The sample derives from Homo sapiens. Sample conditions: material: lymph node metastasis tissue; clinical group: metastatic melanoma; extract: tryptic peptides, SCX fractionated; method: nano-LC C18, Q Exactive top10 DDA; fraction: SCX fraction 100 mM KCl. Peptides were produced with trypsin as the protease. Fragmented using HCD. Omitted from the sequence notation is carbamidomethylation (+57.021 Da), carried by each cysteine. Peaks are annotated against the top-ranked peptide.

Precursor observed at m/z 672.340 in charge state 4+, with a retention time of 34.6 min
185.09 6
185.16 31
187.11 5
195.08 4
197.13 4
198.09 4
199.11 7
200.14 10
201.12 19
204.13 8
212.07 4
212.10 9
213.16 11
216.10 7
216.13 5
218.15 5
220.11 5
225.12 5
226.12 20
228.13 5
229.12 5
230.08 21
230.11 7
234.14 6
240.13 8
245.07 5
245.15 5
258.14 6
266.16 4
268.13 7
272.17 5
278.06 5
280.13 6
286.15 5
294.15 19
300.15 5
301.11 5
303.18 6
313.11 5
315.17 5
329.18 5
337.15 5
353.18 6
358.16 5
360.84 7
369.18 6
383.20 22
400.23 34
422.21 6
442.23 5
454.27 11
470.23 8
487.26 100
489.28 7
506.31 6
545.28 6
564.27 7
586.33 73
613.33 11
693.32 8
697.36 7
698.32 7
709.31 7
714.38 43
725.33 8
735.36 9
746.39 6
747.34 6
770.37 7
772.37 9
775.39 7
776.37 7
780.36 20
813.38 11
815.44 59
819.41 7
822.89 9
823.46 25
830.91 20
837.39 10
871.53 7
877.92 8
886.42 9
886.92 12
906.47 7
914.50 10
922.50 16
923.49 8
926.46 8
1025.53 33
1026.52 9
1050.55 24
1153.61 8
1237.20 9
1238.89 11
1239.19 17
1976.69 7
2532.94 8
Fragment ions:
- int SP, 185.09
- a2, 185.16
- int VS, 187.11
- int SQ-H2O, 198.09
- int QV-CO, 200.14
- int LS, 201.12
- int TQ-H2O, 212.10
- b2, 213.16
- int SQ, 216.10
- int PQ, 226.12
- int QV, 228.13
- int TQ, 230.11
- int ED, 245.07
- y2-NH3, 286.15
- y2, 303.18
- int SQV, 315.17
- int QVT, 329.18
- int LED, 358.16
- y3-NH3, 383.20
- y3, 400.23
- y4-NH3, 470.23
- y4, 487.26
- y5, 586.33
- b5, 613.33
- y6-NH3, 697.36
- y6, 714.38
- b14++, 735.36
- b15-NH3++, 770.37
- b16-H2O++, 813.38
- y7, 815.44
- b7, 823.46
- y16++, 830.91
- b17-NH3++, 877.92
- b17++, 886.42
- b17++ isotope, 886.92
- y8, 914.50
- b9, 1025.53
- b10, 1153.61
Top hit: VLEDRPLSDKGSGDSSQVTQVSPQR as its M+1 isotope (85%); else anything else (15%)
Theoretical neutral mass: 2684.3365 Da
Explained intensity: 59%
Bond coverage: 13 of 24
Protein: Integrin beta-3 (ITGB3, P05106)
Organism: Homo sapiens
Order taken from the database: V1-L2, E3-R5, P6-L7, S8-D9, G11-D14, S15-Q17, Q24-R25